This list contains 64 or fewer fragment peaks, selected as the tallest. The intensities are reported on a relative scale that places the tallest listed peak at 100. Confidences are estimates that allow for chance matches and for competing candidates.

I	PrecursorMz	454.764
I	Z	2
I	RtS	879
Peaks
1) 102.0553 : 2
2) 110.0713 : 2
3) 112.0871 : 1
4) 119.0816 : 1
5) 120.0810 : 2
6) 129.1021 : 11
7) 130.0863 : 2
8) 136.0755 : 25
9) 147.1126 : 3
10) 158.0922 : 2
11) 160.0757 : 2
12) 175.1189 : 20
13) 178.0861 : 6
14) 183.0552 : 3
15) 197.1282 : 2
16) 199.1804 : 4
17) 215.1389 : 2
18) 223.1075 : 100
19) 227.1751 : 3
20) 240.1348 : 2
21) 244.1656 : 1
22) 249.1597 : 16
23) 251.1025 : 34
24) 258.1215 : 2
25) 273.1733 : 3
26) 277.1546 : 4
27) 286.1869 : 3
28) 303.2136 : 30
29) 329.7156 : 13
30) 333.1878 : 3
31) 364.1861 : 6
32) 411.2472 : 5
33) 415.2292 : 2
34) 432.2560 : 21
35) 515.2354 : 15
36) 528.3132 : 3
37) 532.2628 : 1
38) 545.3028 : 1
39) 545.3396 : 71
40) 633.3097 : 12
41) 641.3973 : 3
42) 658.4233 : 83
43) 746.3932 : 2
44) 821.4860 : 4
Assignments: 175.1189 is y1 +R | 303.2136 is y2 +K | 432.2560 is y3 +E | 545.3396 is y4 +L | 273.1733 is y4²⁺ | 658.4233 is y5 +I | 329.7156 is y5²⁺ | 821.4860 is y6 +Y | 411.2472 is y6²⁺ | 251.1025 is b2 +SY | 364.1861 is b3 +I | 158.0922 is y1-NH3 | 286.1869 is y2-NH3 | 415.2292 is y3-NH3 | 528.3132 is y4-NH3 | 641.3973 is y5-NH3 | 223.1075 is a2 | 199.1804 is IL-CO internal | 227.1751 is IL internal | 249.1597 is YI-CO internal | 277.1546 is YI internal | 102.0553 is E immonium | 112.0871 is R-NH3 immonium | 136.0755 is Y immonium
Rank 1: SYILEKR
P(correct): 0.99
Mods: none
Chemical formula: C41H69N11O12
Protein match: Titin (TTN, Q8WZ42)
Taxon: Homo sapiens
Neutral mass: 907.513 Da

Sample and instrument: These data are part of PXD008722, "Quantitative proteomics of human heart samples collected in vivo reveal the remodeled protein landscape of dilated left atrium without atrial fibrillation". The sample derives from Homo sapiens. Sample conditions: material: right atrium biopsy; clinical group: mitral valve regurgitation; fraction: 5. enzyme=trypsin. How were the spectra acquired? On Q Exactive, using HCD.